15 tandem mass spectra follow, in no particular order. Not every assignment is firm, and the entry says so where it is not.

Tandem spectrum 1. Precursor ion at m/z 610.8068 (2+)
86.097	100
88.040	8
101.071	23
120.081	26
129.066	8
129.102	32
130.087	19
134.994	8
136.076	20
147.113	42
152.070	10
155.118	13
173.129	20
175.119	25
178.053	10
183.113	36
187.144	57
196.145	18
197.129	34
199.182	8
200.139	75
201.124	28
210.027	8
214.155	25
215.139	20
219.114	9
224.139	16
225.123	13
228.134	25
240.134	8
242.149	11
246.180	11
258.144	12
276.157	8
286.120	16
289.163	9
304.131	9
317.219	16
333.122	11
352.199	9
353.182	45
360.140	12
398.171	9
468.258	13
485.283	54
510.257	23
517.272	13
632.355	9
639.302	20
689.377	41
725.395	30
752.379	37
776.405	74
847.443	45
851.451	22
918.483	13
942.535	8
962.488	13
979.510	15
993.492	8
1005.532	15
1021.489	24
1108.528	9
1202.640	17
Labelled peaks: {"147.113": "y1", "276.157": "y2", "1021.489": "y9", "360.140": "b2", "129.102": "y1-18", "130.087": "y1-17", "258.144": "y2-18"}
Possible identities:
- [Carbamyl]-RC[Carbamidomethyl]VTKAEGEK, 35%

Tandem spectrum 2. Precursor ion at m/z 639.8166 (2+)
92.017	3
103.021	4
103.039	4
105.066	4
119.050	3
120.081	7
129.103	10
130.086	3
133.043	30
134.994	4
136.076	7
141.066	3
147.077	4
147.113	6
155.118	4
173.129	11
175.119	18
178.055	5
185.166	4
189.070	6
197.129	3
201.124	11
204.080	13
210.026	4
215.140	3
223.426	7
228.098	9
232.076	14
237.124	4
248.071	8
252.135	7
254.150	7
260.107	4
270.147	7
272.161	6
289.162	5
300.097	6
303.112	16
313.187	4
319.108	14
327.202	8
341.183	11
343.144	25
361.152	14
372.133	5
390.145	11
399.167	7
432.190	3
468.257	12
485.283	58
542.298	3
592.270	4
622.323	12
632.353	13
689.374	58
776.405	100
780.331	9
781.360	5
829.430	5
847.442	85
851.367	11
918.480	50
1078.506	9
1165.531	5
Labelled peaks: {"175.119": "y1", "847.442": "y8", "918.480": "y9", "361.152": "b4", "432.190": "b5", "829.430": "y8-18", "343.144": "b4-18", "313.187": "int(AVAA)"}
Possible identities:
- AAAM[Oxidation]AVAATGSWR, 30%

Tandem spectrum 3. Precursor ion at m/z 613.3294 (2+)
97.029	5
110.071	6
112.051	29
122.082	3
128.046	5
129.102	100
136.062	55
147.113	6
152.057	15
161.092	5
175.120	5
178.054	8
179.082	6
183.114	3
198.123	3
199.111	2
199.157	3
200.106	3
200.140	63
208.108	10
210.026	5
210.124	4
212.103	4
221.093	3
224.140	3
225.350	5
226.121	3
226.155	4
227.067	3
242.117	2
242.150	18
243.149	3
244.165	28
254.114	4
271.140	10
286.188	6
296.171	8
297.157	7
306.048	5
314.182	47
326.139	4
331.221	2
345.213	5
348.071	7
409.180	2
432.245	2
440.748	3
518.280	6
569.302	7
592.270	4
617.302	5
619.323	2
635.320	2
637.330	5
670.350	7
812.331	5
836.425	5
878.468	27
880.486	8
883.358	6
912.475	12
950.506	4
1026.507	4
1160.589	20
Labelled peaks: {"147.113": "y1", "670.350": "y6", "912.475": "y8", "1026.507": "y9", "200.140": "b2", "314.182": "b3", "878.468": "b8", "129.102": "y1-18", "183.114": "b2-17", "296.171": "b3-18", "297.157": "b3-17", "286.188": "a3"}
Possible identities:
- KANELPQPSNK, 90%
Molecular formula: C52H88N16O18 | Theoretical neutral mass: 1224.6463 Da | Protein's organism: Saccharomyces cerevisiae

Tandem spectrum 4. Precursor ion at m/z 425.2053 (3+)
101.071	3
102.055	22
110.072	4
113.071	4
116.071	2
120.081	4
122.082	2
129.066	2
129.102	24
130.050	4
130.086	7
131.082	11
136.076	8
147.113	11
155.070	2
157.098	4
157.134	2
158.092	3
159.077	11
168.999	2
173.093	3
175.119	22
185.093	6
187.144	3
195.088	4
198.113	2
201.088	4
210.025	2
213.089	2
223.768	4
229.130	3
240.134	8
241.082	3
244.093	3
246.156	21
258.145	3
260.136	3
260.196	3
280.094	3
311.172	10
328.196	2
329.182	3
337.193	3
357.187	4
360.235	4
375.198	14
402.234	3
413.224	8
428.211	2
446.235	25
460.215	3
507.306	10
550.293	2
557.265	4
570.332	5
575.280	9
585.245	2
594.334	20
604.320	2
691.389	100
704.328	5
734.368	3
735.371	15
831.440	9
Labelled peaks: {"175.119": "y1", "246.156": "y2", "375.198": "y3", "575.280": "y5", "357.187": "b3", "557.265": "b5", "158.092": "y1-17", "229.130": "y2-17", "102.055": "immonium E"}
Possible identities:
- RAEEAAAAEEAR, 25%
- LTSMHFYGW[Trp->Kynurenin]K, 20%
- ITSMHFYGW[Trp->Kynurenin]K, 20%

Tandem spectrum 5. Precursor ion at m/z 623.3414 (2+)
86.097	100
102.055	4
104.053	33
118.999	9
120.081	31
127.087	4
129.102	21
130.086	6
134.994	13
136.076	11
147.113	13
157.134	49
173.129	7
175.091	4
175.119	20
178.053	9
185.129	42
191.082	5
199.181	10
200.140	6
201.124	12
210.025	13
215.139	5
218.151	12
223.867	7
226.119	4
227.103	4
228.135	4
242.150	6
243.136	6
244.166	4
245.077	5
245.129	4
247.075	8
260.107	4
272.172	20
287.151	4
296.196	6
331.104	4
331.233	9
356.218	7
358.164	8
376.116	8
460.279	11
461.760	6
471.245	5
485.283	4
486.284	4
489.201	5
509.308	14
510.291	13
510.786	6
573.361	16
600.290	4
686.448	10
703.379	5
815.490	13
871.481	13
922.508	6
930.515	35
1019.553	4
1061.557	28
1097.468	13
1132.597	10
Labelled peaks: {"147.113": "y1", "218.151": "y2", "331.233": "y3", "460.279": "y4", "573.361": "y5", "686.448": "y6", "815.490": "y7", "930.515": "y8", "1061.557": "y9", "1132.597": "y10", "185.129": "b2", "129.102": "y1-18", "130.086": "y1-17", "200.140": "y2-18", "201.124": "y2-17", "157.134": "a2", "215.139": "int(EI-28)", "243.136": "int(EI)", "245.077": "int(DE)", "247.075": "int(MD)", "356.218": "int(EII)", "358.164": "int(DEI)", "376.116": "int(MDE)", "471.245": "int(DEII)", "489.201": "int(MDEI)", "86.097": "immonium L/I", "102.055": "immonium E", "104.053": "immonium M"}
Possible identities:
- LAMDEIIEIAK, 99%
Molecular formula: C55H96N12O18S | Theoretical neutral mass: 1244.6686 Da | Protein's organism: Saccharomyces cerevisiae

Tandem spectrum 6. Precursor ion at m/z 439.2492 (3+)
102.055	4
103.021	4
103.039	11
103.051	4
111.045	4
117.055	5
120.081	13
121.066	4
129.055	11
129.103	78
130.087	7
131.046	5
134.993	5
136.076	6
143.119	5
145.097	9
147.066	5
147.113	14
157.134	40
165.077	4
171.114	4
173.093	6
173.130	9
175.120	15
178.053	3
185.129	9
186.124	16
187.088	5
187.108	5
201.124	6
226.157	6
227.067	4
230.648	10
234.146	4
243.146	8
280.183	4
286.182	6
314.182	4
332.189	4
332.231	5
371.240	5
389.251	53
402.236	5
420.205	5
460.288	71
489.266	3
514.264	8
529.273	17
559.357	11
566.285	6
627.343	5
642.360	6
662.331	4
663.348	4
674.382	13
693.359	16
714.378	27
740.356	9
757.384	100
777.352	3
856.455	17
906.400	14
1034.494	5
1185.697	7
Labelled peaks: {"147.113": "y1", "332.231": "y3", "389.251": "y4", "460.288": "y5", "230.648": "y5(2+)", "559.357": "y6", "280.183": "y6(2+)", "674.382": "y7", "1185.697": "y11", "131.046": "b1", "529.273": "b4", "642.360": "b5", "757.384": "b6", "856.455": "b7", "129.103": "y1-18", "130.087": "y1-17", "371.240": "y4-18", "740.356": "b6-17", "103.051": "a1", "143.119": "int(VA-28)", "171.114": "int(VA)", "186.124": "int(GK)", "243.146": "int(GGK)", "314.182": "int(AGGK)", "514.264": "int(REID)", "102.055": "immonium E"}
Possible identities:
- [Carbamyl]-SIREIDVAGGKK, 80%

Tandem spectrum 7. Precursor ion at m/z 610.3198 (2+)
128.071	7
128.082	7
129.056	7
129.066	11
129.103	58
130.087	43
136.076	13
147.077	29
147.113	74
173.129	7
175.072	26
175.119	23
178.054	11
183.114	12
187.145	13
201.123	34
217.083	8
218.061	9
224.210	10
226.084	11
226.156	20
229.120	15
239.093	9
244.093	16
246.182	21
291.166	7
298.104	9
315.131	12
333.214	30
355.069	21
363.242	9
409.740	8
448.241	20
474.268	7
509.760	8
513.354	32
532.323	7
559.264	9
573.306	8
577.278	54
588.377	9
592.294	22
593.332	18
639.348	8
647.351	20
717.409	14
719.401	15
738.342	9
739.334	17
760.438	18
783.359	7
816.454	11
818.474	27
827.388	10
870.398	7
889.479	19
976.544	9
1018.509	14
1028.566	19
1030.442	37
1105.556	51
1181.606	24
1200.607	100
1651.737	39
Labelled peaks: none made
Possible identities: unassigned

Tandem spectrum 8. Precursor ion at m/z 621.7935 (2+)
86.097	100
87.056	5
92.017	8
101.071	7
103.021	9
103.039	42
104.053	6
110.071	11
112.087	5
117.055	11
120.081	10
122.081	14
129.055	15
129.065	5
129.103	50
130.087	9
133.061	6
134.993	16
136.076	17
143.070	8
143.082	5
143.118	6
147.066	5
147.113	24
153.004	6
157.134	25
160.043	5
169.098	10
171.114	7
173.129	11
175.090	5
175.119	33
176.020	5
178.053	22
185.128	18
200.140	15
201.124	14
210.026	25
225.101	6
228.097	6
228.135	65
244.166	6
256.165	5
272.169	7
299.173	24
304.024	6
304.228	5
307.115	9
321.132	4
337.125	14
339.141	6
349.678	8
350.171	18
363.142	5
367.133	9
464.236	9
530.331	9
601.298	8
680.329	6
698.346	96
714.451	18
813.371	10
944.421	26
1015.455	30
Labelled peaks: {"147.113": "y1", "464.236": "y4", "601.298": "y5", "698.346": "y6", "349.678": "y6(2+)", "813.371": "y7", "944.421": "y8", "1015.455": "y9", "228.135": "b2", "299.173": "b3", "129.103": "y1-18", "130.087": "y1-17", "87.056": "a1", "200.140": "a2", "157.134": "int(IA-28)", "185.128": "int(IA)", "86.097": "immonium L/I", "104.053": "immonium M", "110.071": "immonium H"}
Possible identities:
- [Carbamyl]-AIAMDPHDTTK, 80%

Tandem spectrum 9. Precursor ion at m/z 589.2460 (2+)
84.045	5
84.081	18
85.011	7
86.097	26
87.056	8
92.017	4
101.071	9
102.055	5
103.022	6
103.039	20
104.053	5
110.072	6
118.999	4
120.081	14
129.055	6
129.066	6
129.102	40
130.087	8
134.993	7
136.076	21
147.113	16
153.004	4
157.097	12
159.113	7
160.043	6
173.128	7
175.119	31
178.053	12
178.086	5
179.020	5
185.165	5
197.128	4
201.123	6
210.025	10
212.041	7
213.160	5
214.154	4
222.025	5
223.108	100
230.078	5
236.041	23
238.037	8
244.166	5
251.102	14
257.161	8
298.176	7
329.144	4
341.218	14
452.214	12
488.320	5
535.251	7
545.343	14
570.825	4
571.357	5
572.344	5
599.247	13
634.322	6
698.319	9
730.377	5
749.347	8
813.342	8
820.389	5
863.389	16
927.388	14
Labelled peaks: {"147.113": "y1", "452.214": "y3", "599.247": "y4", "698.319": "y5", "813.342": "y6", "927.388": "y7", "251.102": "b2", "129.102": "y1-18", "130.087": "y1-17", "535.251": "y4-64", "634.322": "y5-64", "749.347": "y6-64", "863.389": "y7-64", "223.108": "a2", "329.144": "int(NDV)", "84.081": "immonium K-17", "87.056": "immonium N", "104.053": "immonium M", "136.076": "immonium Y"}
Possible identities:
- SYNDVM[Oxidation]SW[Dioxidation]K, 90%
Molecular formula: C50H72N12O19S | Theoretical neutral mass: 1176.4757 Da | Protein's organism: Saccharomyces cerevisiae

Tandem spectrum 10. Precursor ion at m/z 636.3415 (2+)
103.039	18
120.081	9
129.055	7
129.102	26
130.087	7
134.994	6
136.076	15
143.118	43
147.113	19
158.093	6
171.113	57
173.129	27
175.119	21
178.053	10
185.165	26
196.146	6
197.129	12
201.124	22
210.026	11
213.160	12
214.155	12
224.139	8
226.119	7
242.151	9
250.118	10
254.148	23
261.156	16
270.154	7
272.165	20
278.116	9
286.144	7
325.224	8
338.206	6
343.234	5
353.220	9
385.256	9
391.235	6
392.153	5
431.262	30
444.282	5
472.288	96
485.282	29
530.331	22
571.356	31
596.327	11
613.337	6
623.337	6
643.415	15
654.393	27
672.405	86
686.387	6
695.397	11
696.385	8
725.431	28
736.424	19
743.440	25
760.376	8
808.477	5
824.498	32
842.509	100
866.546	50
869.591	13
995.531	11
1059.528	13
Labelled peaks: {"175.119": "y1", "596.327": "y5", "695.397": "y6", "808.477": "y7", "278.116": "b2", "392.153": "b3", "158.093": "y1-17", "250.118": "a2", "136.076": "immonium Y"}
Possible identities:
- NYNAIVGNIHR with an M+1 precursor, 60%
- IVGELM[Oxidation]QPGGVR, 20%

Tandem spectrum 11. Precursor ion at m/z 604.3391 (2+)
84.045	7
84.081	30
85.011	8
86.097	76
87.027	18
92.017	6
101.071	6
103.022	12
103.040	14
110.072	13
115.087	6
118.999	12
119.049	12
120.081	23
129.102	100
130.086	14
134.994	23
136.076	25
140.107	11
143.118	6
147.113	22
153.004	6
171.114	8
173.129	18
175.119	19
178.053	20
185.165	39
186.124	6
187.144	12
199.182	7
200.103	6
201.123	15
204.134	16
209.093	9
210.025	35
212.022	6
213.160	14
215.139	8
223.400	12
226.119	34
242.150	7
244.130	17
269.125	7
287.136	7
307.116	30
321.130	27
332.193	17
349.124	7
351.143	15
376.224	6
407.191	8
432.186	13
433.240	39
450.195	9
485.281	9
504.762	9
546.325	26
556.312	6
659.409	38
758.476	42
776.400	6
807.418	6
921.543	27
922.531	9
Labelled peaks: {"147.113": "y1", "204.134": "y2", "332.193": "y4", "433.240": "y5", "546.325": "y6", "659.409": "y7", "758.476": "y8", "921.543": "y9", "287.136": "b2", "450.195": "b3", "129.102": "y1-18", "130.086": "y1-17", "186.124": "y2-18", "269.125": "b2-18", "432.186": "b3-18", "376.224": "int(YVL)", "84.081": "immonium K-17", "86.097": "immonium L/I", "136.076": "immonium Y"}
Possible identities:
- [Carbamyl]-DKYVLITGAGK, 85%
Molecular formula: C54H90N14O17 | Theoretical neutral mass: 1206.6608 Da | Protein's organism: Saccharomyces cerevisiae

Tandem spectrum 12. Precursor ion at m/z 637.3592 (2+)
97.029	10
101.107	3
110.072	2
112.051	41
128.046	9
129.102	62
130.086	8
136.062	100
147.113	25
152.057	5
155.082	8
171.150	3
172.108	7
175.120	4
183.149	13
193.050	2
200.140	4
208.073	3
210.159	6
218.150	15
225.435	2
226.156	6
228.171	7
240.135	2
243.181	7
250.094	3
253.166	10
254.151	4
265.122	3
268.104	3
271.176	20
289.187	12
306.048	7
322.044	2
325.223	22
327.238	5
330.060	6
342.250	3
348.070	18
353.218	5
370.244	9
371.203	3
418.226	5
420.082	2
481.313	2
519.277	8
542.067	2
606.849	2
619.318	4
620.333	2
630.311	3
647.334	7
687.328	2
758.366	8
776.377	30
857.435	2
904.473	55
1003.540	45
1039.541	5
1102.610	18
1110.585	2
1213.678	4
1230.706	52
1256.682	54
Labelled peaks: {"147.113": "y1", "218.150": "y2", "289.187": "y3", "418.226": "y4", "519.277": "y5", "647.334": "y6", "776.377": "y7", "904.473": "y8", "1003.540": "y9", "1102.610": "y10", "172.108": "b1", "271.176": "b2", "370.244": "b3", "129.102": "y1-18", "130.086": "y1-17", "200.140": "y2-18", "630.311": "y6-17", "758.366": "y7-18", "253.166": "b2-18", "254.151": "b2-17", "353.218": "b3-17", "481.313": "b4-17", "1039.541": "b9-17", "1110.585": "b10-17", "243.181": "a2", "342.250": "a3", "327.238": "int(VVK)", "101.107": "immonium K"}
Possible identities:
- [Carbamyl]-KVVKEQTEAAK, 90%
Molecular formula: C54H96N16O19 | Theoretical neutral mass: 1272.7038 Da

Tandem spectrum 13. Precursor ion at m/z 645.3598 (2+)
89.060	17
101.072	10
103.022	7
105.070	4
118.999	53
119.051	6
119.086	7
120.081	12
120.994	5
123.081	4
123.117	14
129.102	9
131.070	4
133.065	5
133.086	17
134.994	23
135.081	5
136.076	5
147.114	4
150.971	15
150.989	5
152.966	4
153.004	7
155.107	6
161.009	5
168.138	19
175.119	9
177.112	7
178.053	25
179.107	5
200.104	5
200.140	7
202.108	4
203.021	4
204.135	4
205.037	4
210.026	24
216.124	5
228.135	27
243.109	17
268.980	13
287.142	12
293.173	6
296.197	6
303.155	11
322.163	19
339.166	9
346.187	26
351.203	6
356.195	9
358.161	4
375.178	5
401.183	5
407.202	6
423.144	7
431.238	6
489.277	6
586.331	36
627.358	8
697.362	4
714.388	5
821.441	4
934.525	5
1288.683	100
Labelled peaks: {"147.114": "y1", "204.135": "y2", "351.203": "y3", "821.441": "y7", "934.525": "y8", "243.109": "b2", "356.195": "b3", "129.102": "y1-18", "339.166": "b3-17", "101.072": "immonium Q", "120.081": "immonium F"}
Possible identities:
- [Carbamyl]-AQLLIEDIFGK, 35%

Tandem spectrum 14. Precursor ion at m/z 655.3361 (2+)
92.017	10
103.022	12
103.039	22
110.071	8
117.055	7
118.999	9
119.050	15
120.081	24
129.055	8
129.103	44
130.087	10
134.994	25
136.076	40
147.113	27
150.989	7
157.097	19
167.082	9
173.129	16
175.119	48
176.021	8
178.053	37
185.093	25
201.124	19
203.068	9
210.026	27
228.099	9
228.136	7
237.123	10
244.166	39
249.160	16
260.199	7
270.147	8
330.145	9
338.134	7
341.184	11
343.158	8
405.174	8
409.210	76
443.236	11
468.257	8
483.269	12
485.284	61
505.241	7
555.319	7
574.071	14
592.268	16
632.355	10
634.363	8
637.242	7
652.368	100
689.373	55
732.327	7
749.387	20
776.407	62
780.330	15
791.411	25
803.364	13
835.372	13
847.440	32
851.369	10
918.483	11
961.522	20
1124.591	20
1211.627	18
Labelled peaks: {"147.113": "y1", "244.166": "y2", "555.319": "y5", "652.368": "y6", "203.068": "b2", "129.103": "y1-18", "130.087": "y1-17", "341.184": "y3-18", "634.363": "y6-18"}
Possible identities:
- SDLDNLPPVDPK, 80%

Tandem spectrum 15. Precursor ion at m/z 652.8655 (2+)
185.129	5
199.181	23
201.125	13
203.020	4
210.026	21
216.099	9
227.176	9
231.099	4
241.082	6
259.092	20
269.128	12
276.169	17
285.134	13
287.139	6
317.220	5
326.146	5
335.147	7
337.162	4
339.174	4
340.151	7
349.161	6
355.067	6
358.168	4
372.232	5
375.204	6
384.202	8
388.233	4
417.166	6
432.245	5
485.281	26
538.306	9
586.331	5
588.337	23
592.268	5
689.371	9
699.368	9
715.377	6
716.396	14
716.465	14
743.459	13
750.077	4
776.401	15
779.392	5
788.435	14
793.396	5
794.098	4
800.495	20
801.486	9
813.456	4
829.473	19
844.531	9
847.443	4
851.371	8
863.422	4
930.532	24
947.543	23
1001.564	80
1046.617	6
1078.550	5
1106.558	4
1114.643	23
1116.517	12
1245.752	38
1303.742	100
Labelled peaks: {"588.337": "y5", "689.371": "y6", "847.443": "y8", "227.176": "b2", "716.396": "b7", "829.473": "b8", "199.181": "a2", "801.486": "a8"}
Possible identities:
- IIVMSATLQAEK with an M+1 precursor, 25%

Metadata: The study's record names Chlamydomonas reinhardtii and Saccharomyces cerevisiae. Proteins were digested with trypsin. MS/MS acquired on Q Exactive HF. Fragments with a clear isotope pattern were recalculated as singly charged ions.